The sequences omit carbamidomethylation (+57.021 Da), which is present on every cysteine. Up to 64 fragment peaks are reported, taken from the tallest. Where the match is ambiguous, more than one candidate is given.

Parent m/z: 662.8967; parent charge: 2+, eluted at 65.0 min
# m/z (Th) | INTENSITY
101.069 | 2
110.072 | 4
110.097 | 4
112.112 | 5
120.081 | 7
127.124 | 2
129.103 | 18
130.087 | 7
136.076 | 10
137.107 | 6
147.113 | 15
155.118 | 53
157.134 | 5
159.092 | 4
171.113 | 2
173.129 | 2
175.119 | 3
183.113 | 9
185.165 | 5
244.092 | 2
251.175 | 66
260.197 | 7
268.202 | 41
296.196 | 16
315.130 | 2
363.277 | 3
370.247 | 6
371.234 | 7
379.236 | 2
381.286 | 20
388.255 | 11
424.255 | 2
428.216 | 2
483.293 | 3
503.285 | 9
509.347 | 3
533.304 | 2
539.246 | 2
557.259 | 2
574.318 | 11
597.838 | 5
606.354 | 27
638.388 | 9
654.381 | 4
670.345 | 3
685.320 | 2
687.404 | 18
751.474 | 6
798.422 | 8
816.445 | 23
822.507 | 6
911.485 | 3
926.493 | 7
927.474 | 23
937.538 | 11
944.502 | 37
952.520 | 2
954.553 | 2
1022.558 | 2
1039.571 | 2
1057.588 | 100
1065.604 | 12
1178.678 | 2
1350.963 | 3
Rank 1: [Delta:H(2)C(2)]-IKIQELADQIK
Est. probability: 80%
Next best: none in contention
Interpreted peaks: y9 (1057.588); b2-NH3 (251.175); b2 (268.202); y8 (944.502); y8-NH3 (927.474); y7 (816.445); b3 (381.286); y1-H2O (129.103); y6 (687.404); y1 (147.113); b9 (1065.604); b8 (937.538); y3 (388.255); y5 (574.318); b5 (638.388); y4 (503.285); y8-H2O (926.493); y1-NH3 (130.087); y2 (260.197); b6 (751.474); b7 (822.507); y3-H2O (370.247); a1 (112.112); parent-NH3(2+) (654.381); b4 (509.347); b3-H2O (363.277); b10 (1178.678); int(LADQ) (428.216); int(ADQ) (315.130); y9-H2O (1039.571); b9(2+) (533.304); int(DQ) (244.092)

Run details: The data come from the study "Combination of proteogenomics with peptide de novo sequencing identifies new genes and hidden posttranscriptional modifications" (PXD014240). This one is from Sordaria macrospora. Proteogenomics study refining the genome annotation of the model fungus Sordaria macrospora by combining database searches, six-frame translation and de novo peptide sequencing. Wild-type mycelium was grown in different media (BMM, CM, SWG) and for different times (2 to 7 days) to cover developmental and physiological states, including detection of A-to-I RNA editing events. Sample conditions: strain: R19027 (wild type); genotype: wild type; genome: PRJNA391581; material: mycelium; time: 7 days; medium: BMM liquid medium; method: trypsin digestion, pH 8. Digestion of the proteins employed trypsin.